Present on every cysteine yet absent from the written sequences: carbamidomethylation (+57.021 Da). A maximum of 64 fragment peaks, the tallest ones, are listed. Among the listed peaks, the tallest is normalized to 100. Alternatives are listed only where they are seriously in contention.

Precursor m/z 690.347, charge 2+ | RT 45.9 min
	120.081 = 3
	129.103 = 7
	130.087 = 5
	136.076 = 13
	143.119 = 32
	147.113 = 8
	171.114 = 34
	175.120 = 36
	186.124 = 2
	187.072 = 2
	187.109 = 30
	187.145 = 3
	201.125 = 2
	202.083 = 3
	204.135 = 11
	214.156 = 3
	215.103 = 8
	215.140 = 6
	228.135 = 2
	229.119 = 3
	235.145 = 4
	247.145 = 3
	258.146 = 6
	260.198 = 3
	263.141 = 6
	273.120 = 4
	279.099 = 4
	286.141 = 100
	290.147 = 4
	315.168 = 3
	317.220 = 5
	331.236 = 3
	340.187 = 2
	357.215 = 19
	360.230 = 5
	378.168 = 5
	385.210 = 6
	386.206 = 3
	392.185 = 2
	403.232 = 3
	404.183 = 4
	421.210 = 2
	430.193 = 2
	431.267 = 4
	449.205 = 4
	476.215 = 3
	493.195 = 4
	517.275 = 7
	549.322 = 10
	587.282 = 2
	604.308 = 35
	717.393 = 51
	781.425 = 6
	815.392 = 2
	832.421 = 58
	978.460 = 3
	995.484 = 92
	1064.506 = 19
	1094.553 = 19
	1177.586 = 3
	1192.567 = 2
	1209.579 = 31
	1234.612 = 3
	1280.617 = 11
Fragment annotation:
* 136.076 = immonium Y
* 143.119 = a2
* 171.114 = b2
* 175.120 = y1
* 187.072 = internal AD
* 187.109 = internal DV-CO
* 201.125 = internal IS
* 202.083 = internal SN
* 215.103 = internal DV
* 228.135 = internal NI
* 229.119 = internal DI
* 235.145 = internal VY-CO
* 258.146 = a3
* 263.141 = internal VY
* 273.120 = y2-NH3
* 279.099 = internal YD
* 286.141 = b3
* 290.147 = y2
* 315.168 = internal ISN
* 357.215 = a4
* 378.168 = internal DVY
* 385.210 = b4
* 386.206 = y3-NH3
* 392.185 = internal YDI
* 403.232 = y3
* 430.193 = internal DISN
* 449.205 = internal ADVY
* 493.195 = internal DVYD
* 517.275 = y4
* 587.282 = y5-NH3
* 604.308 = y5
* 717.393 = y6
* 815.392 = y7-NH3
* 832.421 = y7
* 978.460 = y8-NH3
* 995.484 = y8
* 1094.553 = y9
* 1209.579 = y10
* 1280.617 = y11
Rank 1: VADVYDISNIDR
How sure: very high
Calculated mass: 1378.6729 Da
Cleavages seen: 11 of 11
Order not fixed by the main ion series: none

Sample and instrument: Derived from Homo sapiens. Sample conditions: clinical group: histologically normal; time: adult; material: heart; extract: basic reversed-phase peptide fractionation; method: basic reversed-phase fractionation, LTQ Orbitrap Velos; fraction: 15. Ion dissociation was performed by HCD.